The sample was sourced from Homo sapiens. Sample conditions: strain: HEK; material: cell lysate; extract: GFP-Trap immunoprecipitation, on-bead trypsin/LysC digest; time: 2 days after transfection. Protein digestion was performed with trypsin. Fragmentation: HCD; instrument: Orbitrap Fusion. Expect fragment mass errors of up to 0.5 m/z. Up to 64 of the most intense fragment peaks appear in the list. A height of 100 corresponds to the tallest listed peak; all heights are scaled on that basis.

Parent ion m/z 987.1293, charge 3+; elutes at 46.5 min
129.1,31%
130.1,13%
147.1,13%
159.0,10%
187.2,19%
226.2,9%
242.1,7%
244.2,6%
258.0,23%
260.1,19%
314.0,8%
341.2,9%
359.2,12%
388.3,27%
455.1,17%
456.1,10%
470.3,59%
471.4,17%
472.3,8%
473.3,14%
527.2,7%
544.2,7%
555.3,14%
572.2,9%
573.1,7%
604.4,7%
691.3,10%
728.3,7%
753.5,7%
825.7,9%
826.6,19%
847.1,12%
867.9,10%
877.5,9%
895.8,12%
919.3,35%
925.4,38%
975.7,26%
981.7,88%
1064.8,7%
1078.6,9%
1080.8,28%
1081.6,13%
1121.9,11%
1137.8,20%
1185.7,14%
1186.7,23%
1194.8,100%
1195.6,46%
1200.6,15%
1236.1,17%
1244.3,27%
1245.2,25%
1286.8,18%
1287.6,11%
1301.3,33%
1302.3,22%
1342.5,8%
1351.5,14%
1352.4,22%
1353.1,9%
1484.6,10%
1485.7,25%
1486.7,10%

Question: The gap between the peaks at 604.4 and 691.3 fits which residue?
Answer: Spacing 86.9 -> serine (S), residue mass 87.0.

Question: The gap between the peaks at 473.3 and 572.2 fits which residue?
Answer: The step is 98.9; valine (V) has residue mass 99.1 and matches it.

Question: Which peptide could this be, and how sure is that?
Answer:
  ADATNVNNWHWTERDASNWSTDKLK (confidence 0.99)

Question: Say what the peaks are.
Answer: 129.1 = y1-H2O+; 147.1 = y1+; 159.0 = imm(W); 187.2 = b2+; 242.1 = y2-H2O+; 258.0 = b3+; 260.1 = y2+; 341.2 = b4-H2O+; 359.2 = b4+; 388.3 = y3+; 455.1 = b5-H2O+; 473.3 = b5+; 544.2 = a6+; 555.3 = b6-NH3+; 572.2 = b6+; 604.4 = y5+; 691.3 = y6+; 825.7 = y14++; 867.9 = y21+++; 877.5 = y7+; 919.3 = y15++; 925.4 = y23+++; 1078.6 = y9+; 1080.8 = y17++; 1137.8 = y18++; 1185.7 = y19-H2O++; 1194.8 = y19++; 1244.3 = y20++; 1286.8 = b22++; 1301.3 = y21++; 1351.5 = y22++